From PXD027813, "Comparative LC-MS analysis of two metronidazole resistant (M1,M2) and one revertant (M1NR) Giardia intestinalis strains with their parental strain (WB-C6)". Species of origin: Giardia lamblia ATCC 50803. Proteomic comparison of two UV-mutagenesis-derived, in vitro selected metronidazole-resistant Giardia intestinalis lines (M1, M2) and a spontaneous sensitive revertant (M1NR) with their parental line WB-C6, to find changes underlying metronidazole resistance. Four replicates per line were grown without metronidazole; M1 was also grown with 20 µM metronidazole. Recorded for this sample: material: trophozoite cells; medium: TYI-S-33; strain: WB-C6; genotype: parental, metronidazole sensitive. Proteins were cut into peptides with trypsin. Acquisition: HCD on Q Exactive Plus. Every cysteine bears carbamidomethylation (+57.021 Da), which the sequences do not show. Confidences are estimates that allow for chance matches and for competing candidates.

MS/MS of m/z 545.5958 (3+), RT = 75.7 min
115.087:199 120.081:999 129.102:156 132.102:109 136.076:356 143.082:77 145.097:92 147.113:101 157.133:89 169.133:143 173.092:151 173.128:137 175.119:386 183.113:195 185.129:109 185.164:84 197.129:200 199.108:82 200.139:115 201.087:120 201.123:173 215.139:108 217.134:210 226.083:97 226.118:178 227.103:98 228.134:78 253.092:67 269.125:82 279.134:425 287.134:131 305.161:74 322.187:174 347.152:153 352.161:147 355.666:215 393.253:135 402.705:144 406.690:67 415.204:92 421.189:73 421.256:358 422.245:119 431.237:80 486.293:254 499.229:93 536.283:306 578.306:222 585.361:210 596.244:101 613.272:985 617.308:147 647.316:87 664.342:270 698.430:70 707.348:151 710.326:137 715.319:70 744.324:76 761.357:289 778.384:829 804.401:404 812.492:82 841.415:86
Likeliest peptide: VDHFNPFNQDVFR
Confidence in the match: 99%
Formula: C75H103N21O21
Share of listed intensity explained: 46%
Backbone bonds with an ion: 10 of 12
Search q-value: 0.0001
Species: Giardia intestinalis
Order not fixed by the main ion series: V1-H3
Labelled peaks:
175.119,y1
322.187,y2
421.256,y3
536.283,y4
664.342,y5
778.384,y6
352.161,b3
499.229,b4
613.272,b5
710.326,b6
355.666,b6²⁺
305.161,y2-NH3
647.316,y5-NH3
761.357,y6-NH3
596.244,b5-NH3
347.152,b6-NH3²⁺
253.092,int DH
120.081,immonium F